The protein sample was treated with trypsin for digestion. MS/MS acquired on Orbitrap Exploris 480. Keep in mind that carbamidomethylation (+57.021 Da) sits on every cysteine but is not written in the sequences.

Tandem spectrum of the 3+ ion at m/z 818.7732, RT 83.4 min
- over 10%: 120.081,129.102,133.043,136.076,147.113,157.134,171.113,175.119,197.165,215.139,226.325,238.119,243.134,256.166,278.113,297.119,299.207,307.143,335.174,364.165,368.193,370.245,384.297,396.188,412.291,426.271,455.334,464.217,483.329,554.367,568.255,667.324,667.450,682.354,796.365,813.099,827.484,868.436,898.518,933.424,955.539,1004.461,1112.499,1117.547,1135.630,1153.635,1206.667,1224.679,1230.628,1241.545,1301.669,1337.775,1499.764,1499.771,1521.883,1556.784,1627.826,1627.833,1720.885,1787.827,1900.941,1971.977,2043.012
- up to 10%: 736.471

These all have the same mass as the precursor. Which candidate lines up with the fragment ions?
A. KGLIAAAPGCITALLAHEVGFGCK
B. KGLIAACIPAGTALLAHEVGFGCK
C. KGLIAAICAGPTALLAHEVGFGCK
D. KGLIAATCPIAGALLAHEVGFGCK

C (KGLIAAICAGPTALLAHEVGFGCK).

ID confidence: 99%
Ions assigned: immonium F = 120.081 | y_1-H2O = 129.102 | immonium C(cam) = 133.043 | y_1 = 147.113 | internal GL = 171.113 | internal IAA = 256.166 | b_3 = 299.207 | y_2 = 307.143 | y_3 = 364.165 | a_4 = 384.297 | b_4 = 412.291 | a_5 = 455.334 | b_5 = 483.329 | b_6 = 554.367 | y_5 = 568.255 | y_6 = 667.324 | b_7 = 667.450 | y_7 = 796.365 | parent-NH3 3+ = 813.099 | b_8 = 827.484 | b_9 = 898.518 | y_8 = 933.424 | b_10 = 955.539 | y_9 = 1004.461 | y_10 = 1117.547 | b_12-H2O = 1135.630 | b_12 = 1153.635 | b_13-H2O = 1206.667 | b_13 = 1224.679 | y_11 = 1230.628 | y_12 = 1301.669 | y_14 = 1499.771 | b_16 = 1521.883 | y_15 = 1556.784 | y_16 = 1627.826 | y_18 = 1900.941 | y_19 = 1971.977 | y_20 = 2043.012